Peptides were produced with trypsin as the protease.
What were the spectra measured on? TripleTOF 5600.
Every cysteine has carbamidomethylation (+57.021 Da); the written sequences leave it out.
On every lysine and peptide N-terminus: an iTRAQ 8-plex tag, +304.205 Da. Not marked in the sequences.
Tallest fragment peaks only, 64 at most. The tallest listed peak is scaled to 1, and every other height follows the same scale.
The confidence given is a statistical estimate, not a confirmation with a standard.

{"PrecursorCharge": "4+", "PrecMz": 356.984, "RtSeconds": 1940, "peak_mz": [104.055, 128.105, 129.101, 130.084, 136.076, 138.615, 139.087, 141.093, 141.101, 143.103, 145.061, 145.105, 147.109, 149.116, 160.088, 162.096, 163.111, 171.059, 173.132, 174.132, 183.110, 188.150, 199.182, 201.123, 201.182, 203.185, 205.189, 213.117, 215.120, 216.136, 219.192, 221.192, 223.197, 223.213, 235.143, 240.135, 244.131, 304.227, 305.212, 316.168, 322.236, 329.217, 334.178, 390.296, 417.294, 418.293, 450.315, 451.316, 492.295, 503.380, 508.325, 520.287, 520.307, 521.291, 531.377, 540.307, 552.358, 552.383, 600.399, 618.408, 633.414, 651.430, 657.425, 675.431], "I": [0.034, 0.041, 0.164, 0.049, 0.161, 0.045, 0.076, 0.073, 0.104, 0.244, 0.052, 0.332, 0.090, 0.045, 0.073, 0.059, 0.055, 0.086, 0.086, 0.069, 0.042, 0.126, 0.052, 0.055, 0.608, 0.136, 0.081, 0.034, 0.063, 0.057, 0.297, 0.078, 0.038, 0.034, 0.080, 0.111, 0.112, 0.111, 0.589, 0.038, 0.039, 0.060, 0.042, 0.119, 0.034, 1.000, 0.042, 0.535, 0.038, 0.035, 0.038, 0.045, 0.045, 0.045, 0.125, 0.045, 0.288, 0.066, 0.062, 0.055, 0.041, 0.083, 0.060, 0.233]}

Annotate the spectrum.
{"451.316": "y1 +K", "552.358": "y2 +T", "651.430": "y3 +V", "418.293": "b1 +I", "531.377": "b2 +L", "618.408": "b3 +S", "675.431": "b4 +G", "633.414": "y3-H2O", "600.399": "b3-H2O", "390.296": "a1", "503.380": "a2", "305.212": "tag ion"}

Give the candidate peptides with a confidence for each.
{"ILSGVVTK": 0.99}

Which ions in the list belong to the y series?
y1, y2 and y3.

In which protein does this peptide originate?
Small ribosomal subunit protein uS17 (Rps11, P62281), residues 72 to 79 (other genes whose proteins hold it: 1).